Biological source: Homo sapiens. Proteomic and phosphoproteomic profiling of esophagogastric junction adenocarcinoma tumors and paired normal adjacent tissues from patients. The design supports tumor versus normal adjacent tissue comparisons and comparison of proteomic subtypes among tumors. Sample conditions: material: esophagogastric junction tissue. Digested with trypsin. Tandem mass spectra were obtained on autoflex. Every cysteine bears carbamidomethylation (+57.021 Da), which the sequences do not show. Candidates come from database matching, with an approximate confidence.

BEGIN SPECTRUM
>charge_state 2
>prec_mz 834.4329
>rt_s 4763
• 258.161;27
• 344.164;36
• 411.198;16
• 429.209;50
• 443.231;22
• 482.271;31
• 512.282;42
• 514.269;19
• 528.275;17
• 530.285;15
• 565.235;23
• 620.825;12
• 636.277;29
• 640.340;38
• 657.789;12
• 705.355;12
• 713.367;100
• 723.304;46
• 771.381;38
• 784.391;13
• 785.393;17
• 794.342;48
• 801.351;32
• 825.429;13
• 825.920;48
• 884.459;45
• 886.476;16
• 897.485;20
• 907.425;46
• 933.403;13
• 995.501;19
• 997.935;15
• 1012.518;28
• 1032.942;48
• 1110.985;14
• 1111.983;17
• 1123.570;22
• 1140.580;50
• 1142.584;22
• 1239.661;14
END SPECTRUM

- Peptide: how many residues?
  13 residues.

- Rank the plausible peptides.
  ELWVQQLMQHLDK, very strong

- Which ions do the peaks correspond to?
  411.20: b3-H2O+; 429.21: b3+; 512.28: y4+; 528.28: b4+; 640.34: y5+; 713.37: y11++; 771.38: y6+; 784.39: b6+; 825.43: p-H2O++; 825.92: p-NH3++; 884.46: y7+; 897.49: b7+; 995.50: y8-NH3+; 1012.52: y8+; 1123.57: y9-NH3+; 1140.58: y9+; 1239.66: y10+

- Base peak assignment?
  m/z 713.367 represents y11++, namely the last 11 residues (WVQQLMQHLDK), charge 2+.

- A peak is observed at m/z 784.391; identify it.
  The ion observed at m/z 784.391 is b6+. It represents the first 6 residues (ELWVQQ), charge 1+.